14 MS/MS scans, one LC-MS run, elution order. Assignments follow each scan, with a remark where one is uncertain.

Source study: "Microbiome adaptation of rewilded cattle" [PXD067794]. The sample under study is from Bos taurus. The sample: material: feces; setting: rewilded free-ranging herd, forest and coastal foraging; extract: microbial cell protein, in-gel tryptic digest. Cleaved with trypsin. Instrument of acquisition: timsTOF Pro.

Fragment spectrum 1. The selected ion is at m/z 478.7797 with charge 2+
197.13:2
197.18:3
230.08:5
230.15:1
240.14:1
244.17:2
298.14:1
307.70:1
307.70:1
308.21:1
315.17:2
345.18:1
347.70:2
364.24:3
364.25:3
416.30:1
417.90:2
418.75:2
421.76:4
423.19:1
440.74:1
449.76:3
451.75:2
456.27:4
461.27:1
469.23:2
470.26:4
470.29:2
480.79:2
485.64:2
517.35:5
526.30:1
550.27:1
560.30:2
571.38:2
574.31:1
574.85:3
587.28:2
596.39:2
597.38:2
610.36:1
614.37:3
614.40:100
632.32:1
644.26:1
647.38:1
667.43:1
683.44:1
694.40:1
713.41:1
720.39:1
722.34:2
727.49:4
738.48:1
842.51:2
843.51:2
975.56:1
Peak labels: 416.30 -> y3 +KLR, 517.35 -> y4 +T, 614.40 -> y5 +P, 307.70 -> y5++, 727.49 -> y6 +I, 364.24 -> y6++, 842.51 -> y7 +N(+0.98), 421.76 -> y7++, 230.08 -> b2 +NN(+0.98), 596.39 -> y5-H2O, 597.38 -> y5-NH3, 423.19 -> b4-NH3, 315.17 -> a3, 470.26 -> prec-NH3++
Rank 1: NN(+0.98)IPTKLR
Confidence: 0.99

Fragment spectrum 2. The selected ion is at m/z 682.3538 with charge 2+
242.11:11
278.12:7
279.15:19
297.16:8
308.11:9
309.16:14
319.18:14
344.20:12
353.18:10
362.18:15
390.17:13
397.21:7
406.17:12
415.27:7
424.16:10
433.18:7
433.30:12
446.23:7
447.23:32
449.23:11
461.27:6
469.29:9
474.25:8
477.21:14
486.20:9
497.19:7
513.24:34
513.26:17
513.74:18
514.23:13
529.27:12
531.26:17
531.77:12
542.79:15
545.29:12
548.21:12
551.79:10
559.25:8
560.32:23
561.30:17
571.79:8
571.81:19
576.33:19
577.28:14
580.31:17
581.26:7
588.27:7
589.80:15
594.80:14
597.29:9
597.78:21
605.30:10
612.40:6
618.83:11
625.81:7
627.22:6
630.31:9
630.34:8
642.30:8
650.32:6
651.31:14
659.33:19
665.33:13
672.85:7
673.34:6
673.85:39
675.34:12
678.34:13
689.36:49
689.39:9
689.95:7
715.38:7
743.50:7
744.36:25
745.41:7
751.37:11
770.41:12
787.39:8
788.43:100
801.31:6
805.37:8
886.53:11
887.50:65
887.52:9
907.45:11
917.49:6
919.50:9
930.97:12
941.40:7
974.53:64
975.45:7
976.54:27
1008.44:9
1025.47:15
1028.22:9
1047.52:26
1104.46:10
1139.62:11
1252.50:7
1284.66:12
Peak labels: 319.18 -> y3 +GSR, 447.23 -> y4 +Q, 560.32 -> y5 +I, 689.36 -> y6 +Q(+0.98), 788.43 -> y7 +V, 887.50 -> y8 +V, 974.53 -> y9 +S, 551.79 -> y10++ +Q, 580.31 -> y11++ +G, 390.17 -> b4, 477.21 -> b5 +S, 675.34 -> b7 +VV, 917.49 -> b9 +Q(+0.98)I, 770.41 -> y7-H2O, 542.79 -> y10-H2O++, 571.79 -> y11-NH3++, 559.25 -> b6-NH3, 362.18 -> a4, 673.34 -> prec-H2O++, 673.85 -> prec-NH3++
Rank 1: GFGQSVVQ(+0.98)IQGSR
Confidence: 0.95

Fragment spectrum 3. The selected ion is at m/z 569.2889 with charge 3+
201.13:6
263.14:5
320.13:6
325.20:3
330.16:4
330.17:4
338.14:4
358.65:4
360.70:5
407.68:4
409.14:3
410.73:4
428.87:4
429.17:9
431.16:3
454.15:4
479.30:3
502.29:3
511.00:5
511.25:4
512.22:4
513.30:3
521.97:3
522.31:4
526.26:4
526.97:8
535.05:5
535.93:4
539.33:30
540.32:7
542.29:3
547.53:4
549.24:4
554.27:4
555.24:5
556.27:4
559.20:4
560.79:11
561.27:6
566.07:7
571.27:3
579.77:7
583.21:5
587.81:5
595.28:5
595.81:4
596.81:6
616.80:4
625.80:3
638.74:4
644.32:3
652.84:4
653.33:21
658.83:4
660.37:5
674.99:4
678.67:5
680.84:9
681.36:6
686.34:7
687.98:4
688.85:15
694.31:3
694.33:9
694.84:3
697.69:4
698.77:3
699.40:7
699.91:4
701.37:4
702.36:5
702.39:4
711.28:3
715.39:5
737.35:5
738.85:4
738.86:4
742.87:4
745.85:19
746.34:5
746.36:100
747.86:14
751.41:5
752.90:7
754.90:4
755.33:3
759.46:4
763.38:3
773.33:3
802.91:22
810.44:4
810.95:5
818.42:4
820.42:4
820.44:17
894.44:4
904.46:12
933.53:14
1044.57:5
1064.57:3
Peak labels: 820.44 -> y7, 410.73 -> y7++, 933.53 -> y8 +I, 595.81 -> y10++ +QE, 653.33 -> y11++ +N(+0.98), 688.85 -> y12++ +A, 746.36 -> y13++ +D, 802.91 -> y14++ +L, 330.16 -> b3 +TLD, 773.33 -> b7, 702.36 -> y6-NH3, 1044.57 -> y9-H2O, 644.32 -> y11-H2O++, 737.35 -> y13-H2O++, 755.33 -> b7-H2O
Rank 1: TLDAN(+0.98)QEITDLESKK
Confidence: 0.70
Also possible: TLDANQ(+0.98)EITDLESKK, 0.30
These differ only in where the modification sits.

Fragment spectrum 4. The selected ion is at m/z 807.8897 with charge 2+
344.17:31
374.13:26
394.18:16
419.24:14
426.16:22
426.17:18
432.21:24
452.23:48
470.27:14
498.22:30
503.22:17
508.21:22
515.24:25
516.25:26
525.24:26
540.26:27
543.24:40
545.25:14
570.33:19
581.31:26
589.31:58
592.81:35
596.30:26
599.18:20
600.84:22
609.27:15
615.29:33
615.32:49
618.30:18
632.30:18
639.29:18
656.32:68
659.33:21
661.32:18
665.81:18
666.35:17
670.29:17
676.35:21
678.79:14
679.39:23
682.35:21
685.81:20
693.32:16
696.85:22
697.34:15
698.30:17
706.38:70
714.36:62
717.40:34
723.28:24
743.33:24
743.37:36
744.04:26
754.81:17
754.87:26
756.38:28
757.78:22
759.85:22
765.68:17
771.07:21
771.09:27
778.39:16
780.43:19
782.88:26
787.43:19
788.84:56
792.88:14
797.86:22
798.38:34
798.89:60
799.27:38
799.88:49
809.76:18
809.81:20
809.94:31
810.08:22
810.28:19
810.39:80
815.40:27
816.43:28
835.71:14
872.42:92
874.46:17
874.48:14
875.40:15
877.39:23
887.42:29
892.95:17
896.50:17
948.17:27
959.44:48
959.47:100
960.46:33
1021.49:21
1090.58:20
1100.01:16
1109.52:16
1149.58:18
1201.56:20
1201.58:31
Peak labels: 452.23 -> y3 +NYR, 615.29 -> y4 +Y, 714.36 -> y5 +V, 815.40 -> y6 +T, 872.42 -> y7 +G, 959.47 -> y8 +S, 1201.58 -> y10 +Q(+0.98)L, 543.24 -> b5, 656.32 -> b6 +L, 743.37 -> b7 +S, 697.34 -> y5-NH3, 798.38 -> y6-NH3, 525.24 -> b5-H2O, 639.29 -> b6-NH3, 515.24 -> a5, 798.89 -> prec-H2O++
Rank 1: GEQVQ(+0.98)LSGTVYNYR
Confidence: 0.85
Also possible: GEQ(+0.98)VQLSGTVYNYR, 0.15
These differ only in where the modification sits.

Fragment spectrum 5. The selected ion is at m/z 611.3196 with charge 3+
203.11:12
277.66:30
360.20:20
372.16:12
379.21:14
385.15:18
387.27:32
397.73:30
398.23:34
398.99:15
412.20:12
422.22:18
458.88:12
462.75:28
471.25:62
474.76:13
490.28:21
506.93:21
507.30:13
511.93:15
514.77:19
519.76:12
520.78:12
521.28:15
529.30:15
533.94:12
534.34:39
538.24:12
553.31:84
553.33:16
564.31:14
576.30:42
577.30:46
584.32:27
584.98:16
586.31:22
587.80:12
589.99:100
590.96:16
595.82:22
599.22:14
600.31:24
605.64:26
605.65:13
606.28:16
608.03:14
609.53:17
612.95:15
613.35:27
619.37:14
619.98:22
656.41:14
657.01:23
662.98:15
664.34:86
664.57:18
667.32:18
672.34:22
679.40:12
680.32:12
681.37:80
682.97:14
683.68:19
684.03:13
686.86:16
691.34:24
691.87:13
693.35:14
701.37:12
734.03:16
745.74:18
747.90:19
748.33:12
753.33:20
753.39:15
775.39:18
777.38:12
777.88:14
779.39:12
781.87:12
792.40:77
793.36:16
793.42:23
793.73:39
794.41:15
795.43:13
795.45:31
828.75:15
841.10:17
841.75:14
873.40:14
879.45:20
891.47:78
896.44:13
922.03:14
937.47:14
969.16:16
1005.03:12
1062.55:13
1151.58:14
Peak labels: 490.28 -> y3 +W(+15.99)LR, 577.30 -> y4 +S, 664.34 -> y5 +S, 792.40 -> y6 +Q, 891.47 -> y7 +V, 519.76 -> y8++ +M(+15.99), 1151.58 -> y9 +L, 576.30 -> y9++, 553.31 -> b5, 681.37 -> b6 +Q, 397.73 -> b7++ +L, 471.25 -> b8++ +M(+15.99), 520.78 -> b9++ +V, 775.39 -> y6-NH3, 589.99 -> prec-CH4SO+++, 605.64 -> prec-NH3+++, 521.28 -> b9++ isotope
Rank 1: RAPEVQLM(+15.99)VQSSW(+15.99)LR
Confidence: 0.70
Also possible: anything else, 0.30

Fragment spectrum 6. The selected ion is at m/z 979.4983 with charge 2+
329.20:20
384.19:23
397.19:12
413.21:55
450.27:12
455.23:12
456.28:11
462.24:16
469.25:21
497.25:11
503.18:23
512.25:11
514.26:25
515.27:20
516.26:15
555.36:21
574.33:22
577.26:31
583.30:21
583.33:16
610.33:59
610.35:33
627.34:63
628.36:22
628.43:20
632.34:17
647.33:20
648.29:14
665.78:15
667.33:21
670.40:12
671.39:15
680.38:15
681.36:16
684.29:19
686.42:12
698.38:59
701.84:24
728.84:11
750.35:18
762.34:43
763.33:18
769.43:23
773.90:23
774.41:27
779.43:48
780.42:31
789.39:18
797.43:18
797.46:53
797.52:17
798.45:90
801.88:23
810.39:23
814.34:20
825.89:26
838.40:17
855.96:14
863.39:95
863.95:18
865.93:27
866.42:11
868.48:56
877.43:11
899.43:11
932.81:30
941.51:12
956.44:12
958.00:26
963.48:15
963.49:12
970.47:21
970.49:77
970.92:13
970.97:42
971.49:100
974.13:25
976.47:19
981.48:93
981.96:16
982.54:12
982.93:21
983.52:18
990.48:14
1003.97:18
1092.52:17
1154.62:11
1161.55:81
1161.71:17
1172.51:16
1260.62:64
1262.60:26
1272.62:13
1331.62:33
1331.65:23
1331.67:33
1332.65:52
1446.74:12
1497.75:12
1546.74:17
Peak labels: 462.24 -> y4, 577.26 -> y5 +D, 648.29 -> y6 +A, 762.34 -> y7 +N, 863.39 -> y8 +T, 976.47 -> y9 +I, 1161.55 -> y11 +AN, 1260.62 -> y12 +V, 1331.65 -> y13 +A, 865.93 -> y17++, 413.21 -> b4, 514.26 -> b5 +T, 627.34 -> b6 +L, 698.38 -> b7 +A, 797.46 -> b8 +V, 868.48 -> b9 +A, 982.54 -> b10 +N, 610.33 -> b6-NH3, 680.38 -> b7-H2O, 681.36 -> b7-NH3, 779.43 -> b8-H2O, 780.42 -> b8-NH3, 970.49 -> prec-H2O++, 970.97 -> prec-NH3++
Rank 1: VQNATLAVANITNADS(+27.99)ATR
Confidence: 0.55
Also possible: VQNATLAVANITNADSAT(+27.99)R, 0.30
These differ only in where the modification sits.

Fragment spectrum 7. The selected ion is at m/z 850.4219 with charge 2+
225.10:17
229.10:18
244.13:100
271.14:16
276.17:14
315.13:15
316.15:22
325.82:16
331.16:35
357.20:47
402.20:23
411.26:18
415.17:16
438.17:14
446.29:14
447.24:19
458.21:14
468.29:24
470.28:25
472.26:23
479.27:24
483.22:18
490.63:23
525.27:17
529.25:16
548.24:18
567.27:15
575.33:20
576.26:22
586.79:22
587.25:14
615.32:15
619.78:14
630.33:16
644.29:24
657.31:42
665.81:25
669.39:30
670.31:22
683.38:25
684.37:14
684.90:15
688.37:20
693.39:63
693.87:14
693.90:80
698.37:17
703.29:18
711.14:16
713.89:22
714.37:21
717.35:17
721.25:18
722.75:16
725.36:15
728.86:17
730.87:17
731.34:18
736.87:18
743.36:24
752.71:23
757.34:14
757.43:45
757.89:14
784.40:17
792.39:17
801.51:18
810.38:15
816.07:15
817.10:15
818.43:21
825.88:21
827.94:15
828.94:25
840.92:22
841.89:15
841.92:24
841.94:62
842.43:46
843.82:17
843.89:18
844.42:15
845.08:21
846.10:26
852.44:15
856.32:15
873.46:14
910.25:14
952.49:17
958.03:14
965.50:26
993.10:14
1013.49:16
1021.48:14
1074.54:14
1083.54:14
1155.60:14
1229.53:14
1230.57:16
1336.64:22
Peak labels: 244.13 -> y2 +PQ, 331.16 -> y3 +S, 402.20 -> y4 +A, 644.29 -> y6 +QN, 731.34 -> y7 +S, 1230.57 -> y13, 357.20 -> b3 +VWA, 470.28 -> b4 +L, 683.38 -> b7 +GGV, 952.49 -> b10-NH3, 841.92 -> prec-NH3++
Rank 1: VWALGGVNTASQNASPQ
Confidence: 0.99

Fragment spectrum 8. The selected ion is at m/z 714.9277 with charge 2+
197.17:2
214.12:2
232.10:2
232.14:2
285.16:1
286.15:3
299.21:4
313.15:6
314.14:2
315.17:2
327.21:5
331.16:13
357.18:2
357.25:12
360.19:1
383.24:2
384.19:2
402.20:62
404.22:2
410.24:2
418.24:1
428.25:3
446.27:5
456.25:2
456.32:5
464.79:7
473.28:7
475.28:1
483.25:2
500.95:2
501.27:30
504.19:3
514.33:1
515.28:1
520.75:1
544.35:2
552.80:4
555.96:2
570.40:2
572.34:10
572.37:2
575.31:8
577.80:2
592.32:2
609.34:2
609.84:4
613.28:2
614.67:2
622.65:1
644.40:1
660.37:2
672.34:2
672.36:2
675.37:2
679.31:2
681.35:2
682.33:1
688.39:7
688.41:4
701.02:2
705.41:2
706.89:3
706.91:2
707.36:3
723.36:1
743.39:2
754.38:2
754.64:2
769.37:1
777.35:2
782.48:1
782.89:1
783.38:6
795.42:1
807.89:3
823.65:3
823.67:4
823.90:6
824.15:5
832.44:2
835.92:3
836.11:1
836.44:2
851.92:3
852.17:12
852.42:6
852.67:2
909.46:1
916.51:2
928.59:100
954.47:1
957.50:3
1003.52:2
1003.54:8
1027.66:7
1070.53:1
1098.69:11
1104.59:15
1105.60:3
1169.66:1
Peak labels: 357.25 -> y3 +PLK, 456.32 -> y4 +V, 928.59 -> y8, 464.79 -> y8++, 1027.66 -> y9 +V, 514.33 -> y9++, 1098.69 -> y10 +A, 331.16 -> b3 +(+57.02)-SSV, 402.20 -> b4 +A, 501.27 -> b5 +V, 1169.66 -> b11, 313.15 -> b3-H2O, 384.19 -> b4-H2O, 473.28 -> a5, 360.19 -> internal-VPY, 572.34 -> internal-PYVIV
Rank 1: (+57.02)-SSVAVPYVIVPLK
Confidence: 0.70
Also possible: anything else, 0.30

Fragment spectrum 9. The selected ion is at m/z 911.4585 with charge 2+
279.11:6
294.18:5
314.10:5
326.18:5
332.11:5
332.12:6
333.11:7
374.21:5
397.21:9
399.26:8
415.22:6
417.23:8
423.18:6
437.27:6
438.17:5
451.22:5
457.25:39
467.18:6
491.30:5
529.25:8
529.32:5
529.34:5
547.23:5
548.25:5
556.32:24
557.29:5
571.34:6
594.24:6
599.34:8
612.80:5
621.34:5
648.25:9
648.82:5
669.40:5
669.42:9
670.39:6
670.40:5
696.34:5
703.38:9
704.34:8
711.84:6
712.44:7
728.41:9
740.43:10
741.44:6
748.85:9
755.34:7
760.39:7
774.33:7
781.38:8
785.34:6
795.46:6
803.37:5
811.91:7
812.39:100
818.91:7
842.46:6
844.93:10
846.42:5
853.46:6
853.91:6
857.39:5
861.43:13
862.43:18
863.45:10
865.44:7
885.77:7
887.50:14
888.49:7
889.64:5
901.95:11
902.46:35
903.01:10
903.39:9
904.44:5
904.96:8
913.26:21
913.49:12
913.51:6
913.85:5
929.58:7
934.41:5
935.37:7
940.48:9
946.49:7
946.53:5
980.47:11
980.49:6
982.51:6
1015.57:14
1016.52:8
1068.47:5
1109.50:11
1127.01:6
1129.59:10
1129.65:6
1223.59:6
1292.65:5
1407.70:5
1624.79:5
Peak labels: 294.18 -> y2 +FK, 457.25 -> y3 +Y, 556.32 -> y4 +V, 669.40 -> y5 +I, 740.43 -> y6 +A, 887.50 -> y7 +F, 1015.57 -> y8 +Q, 1292.65 -> y10 +YN, 1407.70 -> y11 +D, 704.34 -> y11++, 812.39 -> y13++ +N(+0.98)T, 415.22 -> b4, 397.21 -> b4-H2O, 902.46 -> prec-H2O++, 332.11 -> internal-N(+0.98)TD
Rank 1: VVN(+0.98)TDYNQFAIVYFK
Confidence: 0.85
Also possible: anything else, 0.15

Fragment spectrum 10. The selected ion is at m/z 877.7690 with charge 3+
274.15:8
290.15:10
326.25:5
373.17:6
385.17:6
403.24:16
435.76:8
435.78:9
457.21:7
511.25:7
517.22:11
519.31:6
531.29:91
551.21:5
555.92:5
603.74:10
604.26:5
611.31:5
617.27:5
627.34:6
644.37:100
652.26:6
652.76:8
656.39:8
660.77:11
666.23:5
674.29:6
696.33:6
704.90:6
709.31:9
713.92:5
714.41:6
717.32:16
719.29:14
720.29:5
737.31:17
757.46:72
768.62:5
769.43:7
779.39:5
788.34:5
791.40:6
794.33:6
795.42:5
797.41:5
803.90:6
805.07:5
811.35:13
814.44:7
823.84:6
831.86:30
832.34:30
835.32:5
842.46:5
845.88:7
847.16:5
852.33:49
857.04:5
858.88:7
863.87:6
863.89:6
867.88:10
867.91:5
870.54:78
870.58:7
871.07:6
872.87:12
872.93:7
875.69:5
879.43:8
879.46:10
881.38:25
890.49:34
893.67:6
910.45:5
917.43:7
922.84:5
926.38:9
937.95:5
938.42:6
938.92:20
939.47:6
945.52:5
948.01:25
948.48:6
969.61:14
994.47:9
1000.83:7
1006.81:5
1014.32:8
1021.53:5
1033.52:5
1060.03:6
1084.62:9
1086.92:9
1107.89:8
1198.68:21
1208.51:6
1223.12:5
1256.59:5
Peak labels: 403.24 -> y3 +LDR, 531.29 -> y4 +Q, 644.37 -> y5 +L, 757.46 -> y6 +L, 870.54 -> y7 +L, 435.78 -> y7++, 969.61 -> y8 +V, 1084.62 -> y9 +D, 1198.68 -> y10 +N, 656.39 -> y11++ +L, 890.49 -> y15++, 948.01 -> y16++ +D, 1223.12 -> y21++, 517.22 -> b5, 737.31 -> b7 +GY, 852.33 -> b8 +D, 627.34 -> y5-NH3, 704.90 -> y12-NH3++, 769.43 -> y13-NH3++, 939.47 -> y16-NH3++, 385.17 -> b4-H2O, 719.29 -> b7-H2O, 720.29 -> b7-NH3, 835.32 -> b8-NH3, 326.25 -> internal-VLL
Rank 1: SVSENGYDPQQ(+0.98)NLNDVLLLQLDR
Confidence: 0.40
Also possible: SVSENGYDPQ(+0.98)QNLNDVLLLQLDR, 0.35; SVSENGYDPQQN(+0.98)LNDVLLLQLDR, 0.20
These differ only in where the modification sits.

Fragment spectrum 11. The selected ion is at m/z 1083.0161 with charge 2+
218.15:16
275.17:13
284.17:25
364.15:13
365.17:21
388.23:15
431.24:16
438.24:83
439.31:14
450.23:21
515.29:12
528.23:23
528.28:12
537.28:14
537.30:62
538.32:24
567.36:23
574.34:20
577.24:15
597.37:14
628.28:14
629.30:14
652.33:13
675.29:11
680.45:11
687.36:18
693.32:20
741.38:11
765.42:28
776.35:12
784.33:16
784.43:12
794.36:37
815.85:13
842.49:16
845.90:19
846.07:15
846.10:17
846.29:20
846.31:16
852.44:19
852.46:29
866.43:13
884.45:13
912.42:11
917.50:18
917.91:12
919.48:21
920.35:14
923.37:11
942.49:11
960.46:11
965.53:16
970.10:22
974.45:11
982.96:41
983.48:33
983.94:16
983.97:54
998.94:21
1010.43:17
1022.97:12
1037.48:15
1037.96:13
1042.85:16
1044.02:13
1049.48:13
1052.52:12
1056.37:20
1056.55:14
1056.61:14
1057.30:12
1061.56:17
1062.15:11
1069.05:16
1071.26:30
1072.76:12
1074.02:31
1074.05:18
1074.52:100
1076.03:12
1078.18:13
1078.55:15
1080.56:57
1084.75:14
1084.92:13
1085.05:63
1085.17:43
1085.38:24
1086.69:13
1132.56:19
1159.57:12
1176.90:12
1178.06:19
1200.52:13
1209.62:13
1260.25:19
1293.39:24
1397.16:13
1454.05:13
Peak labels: 218.15 -> y2 +AK, 275.17 -> y3 +G, 438.24 -> y4 +Y, 537.30 -> y5 +V, 765.42 -> y7 +EV, 852.44 -> y8 +S, 965.53 -> y9 +I, 1080.56 -> y10 +D, 982.96 -> y17++, 693.32 -> b6, 794.36 -> b7 +T, 1200.52 -> b10 +YQD, 974.45 -> y17-NH3++, 431.24 -> b4-H2O, 675.29 -> b6-H2O, 776.35 -> b7-H2O, 1074.02 -> prec-H2O++, 1074.52 -> prec-NH3++, 364.15 -> internal-TFN(+0.98)
Rank 1: SITFN(+0.98)ETYQDISEVVYGAK
Confidence: 0.95

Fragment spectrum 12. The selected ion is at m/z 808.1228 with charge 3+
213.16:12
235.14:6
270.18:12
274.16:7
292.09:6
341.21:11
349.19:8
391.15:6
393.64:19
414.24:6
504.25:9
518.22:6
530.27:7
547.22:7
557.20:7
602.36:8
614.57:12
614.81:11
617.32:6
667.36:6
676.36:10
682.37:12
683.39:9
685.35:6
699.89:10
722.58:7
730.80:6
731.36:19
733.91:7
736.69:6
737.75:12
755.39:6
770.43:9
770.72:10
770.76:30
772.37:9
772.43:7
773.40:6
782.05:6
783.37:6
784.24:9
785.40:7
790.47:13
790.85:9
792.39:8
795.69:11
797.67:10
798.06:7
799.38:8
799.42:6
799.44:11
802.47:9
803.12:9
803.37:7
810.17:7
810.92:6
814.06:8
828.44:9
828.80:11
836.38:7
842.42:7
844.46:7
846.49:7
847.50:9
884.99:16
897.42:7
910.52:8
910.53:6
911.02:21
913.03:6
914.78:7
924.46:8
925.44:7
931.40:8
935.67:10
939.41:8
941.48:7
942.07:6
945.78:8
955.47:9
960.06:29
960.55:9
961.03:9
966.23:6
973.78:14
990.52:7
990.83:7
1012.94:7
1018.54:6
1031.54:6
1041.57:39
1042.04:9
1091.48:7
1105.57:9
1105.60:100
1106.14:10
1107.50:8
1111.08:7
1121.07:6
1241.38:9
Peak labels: 846.49 -> y14++, 910.53 -> y15++ +Q, 960.06 -> y16++ +V, 1041.57 -> y17++ +M(+31.99), 1105.60 -> y19++ +GA, 770.43 -> y20+++ +V, 213.16 -> b2 +IV, 270.18 -> b3 +G, 341.21 -> b4 +A, 504.25 -> b5 +M(+31.99), 731.36 -> b7 +VQ, 844.46 -> b8 +I, 828.44 -> b14++, 884.99 -> b15++ +L
Rank 1: IVGAM(+31.99)VQIITYRDYLPLVLGR
Confidence: 0.40
Also possible: anything else, 0.60

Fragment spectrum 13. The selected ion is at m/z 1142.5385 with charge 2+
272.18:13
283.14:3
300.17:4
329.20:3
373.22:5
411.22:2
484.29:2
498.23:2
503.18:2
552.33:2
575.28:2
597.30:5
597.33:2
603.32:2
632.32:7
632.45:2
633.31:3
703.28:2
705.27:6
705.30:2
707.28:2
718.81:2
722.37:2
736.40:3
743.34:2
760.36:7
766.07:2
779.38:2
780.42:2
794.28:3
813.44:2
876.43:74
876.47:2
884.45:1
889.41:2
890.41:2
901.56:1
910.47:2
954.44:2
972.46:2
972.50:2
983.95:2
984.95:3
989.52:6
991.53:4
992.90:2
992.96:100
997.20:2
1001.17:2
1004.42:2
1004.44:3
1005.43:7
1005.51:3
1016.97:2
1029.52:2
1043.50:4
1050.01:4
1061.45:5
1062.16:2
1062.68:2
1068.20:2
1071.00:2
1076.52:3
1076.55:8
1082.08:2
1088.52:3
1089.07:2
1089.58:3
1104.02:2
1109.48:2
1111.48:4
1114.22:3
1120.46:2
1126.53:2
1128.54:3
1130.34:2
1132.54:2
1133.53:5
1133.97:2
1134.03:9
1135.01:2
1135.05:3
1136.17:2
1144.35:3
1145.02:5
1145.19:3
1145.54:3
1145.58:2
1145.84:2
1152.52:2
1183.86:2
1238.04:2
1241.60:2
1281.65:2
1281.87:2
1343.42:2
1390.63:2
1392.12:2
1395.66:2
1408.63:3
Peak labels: 373.22 -> y3 +TPR, 575.28 -> y4 +W(+15.99), 632.32 -> y5 +G, 779.38 -> y6 +F, 876.43 -> y7 +P, 989.52 -> y8 +L, 1076.55 -> y9 +S, 1395.66 -> y12 +DGF, 992.96 -> y17++, 300.17 -> b2 +WL, 597.30 -> b5 +PAE, 760.36 -> b6 +Y, 889.41 -> b7 +E, 1004.44 -> b8 +D, 1061.45 -> b9 +G, 1408.63 -> b12 +FSL, 972.50 -> y8-NH3, 603.32 -> y10-H2O++, 983.95 -> y17-H2O++, 1390.63 -> b12-H2O, 272.18 -> a2, 1133.53 -> prec-H2O++, 1134.03 -> prec-NH3++, 411.22 -> internal-LPAE, 705.27 -> internal-PAEYED
Rank 1: WLPAEYEDGFSLPFGW(+15.99)TPR
Confidence: 0.75
Also possible: anything else, 0.25

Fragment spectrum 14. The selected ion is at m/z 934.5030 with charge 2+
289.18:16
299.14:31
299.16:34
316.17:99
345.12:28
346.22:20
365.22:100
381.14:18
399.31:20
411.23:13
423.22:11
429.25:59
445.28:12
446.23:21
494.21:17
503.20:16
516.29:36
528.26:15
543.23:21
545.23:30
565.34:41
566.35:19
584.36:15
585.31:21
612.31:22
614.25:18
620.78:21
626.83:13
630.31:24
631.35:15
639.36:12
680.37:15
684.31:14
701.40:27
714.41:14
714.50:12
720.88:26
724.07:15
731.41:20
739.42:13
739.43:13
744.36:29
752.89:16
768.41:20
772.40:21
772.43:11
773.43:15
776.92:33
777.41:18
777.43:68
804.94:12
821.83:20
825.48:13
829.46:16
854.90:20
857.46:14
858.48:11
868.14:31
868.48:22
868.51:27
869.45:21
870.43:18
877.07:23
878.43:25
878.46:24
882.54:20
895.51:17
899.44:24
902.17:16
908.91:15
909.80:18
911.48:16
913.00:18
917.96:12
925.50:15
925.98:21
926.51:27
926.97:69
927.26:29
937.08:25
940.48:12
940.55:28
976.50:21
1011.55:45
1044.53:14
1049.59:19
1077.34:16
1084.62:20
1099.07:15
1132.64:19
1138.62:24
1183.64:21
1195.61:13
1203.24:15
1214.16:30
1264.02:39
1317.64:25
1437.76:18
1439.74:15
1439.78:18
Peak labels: 365.22 -> y3 +FAK, 565.34 -> y5 +TV, 825.48 -> y7 +IF, 1011.55 -> y9 +AD, 1439.74 -> y14, 776.92 -> y15++ +I, 316.17 -> b2 +IW(+15.99), 429.25 -> b3 +I, 516.29 -> b4 +S, 744.36 -> b7 +NGG, 857.46 -> b8 +L, 768.41 -> y15-NH3++, 869.45 -> y16-NH3++, 411.23 -> b3-H2O, 612.31 -> b5-H2O, 829.46 -> a8, 925.50 -> prec-H2O++, 925.98 -> prec-NH3++
Rank 1: IW(+15.99)ISNGGLADIFTVFAK
Confidence: 0.60
Also possible: anything else, 0.40